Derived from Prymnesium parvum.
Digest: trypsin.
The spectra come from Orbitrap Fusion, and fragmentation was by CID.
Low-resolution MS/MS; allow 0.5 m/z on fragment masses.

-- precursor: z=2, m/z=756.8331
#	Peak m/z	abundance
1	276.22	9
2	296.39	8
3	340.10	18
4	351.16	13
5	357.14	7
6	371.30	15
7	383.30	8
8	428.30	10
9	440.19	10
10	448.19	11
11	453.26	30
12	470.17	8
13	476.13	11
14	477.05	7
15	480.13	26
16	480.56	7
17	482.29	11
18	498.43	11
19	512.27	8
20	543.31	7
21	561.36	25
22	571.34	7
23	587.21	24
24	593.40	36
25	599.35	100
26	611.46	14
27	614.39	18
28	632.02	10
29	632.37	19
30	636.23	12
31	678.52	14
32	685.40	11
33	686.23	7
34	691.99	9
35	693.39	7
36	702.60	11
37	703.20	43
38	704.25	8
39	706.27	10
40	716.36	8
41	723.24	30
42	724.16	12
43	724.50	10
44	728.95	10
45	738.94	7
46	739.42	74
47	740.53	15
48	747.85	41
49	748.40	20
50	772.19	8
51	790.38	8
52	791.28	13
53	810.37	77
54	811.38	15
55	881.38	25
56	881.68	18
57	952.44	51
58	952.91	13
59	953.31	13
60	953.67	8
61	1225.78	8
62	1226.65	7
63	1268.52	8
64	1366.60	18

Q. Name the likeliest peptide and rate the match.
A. ASEC(cam)IAASSC(cam)TEVK [99%]

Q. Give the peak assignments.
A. y4 = 476.13, y5 = 636.23, y6 = 723.24, y7 = 810.37, y8 = 881.38, y9 = 952.44, y11 = 1225.78, b4 = 448.19, b5 = 561.36, b6 = 632.37, b7 = 703.20, b8 = 790.38, b13 = 1366.60, y3-H2O = 357.14, y6-NH3 = 706.27, b5-H2O = 543.31, b6-H2O = 614.39, b7-H2O = 685.40, b8-H2O = 772.19, precursor-H2O^2+ = 747.85, b7 isotope = 704.25, y6 isotope = 724.16, y7 isotope = 811.38, y11 isotope = 1226.65

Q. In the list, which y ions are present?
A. y4, y5, y6, y7, y8, y9 and y11.

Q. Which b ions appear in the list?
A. b4, b5, b6, b7, b8 and b13.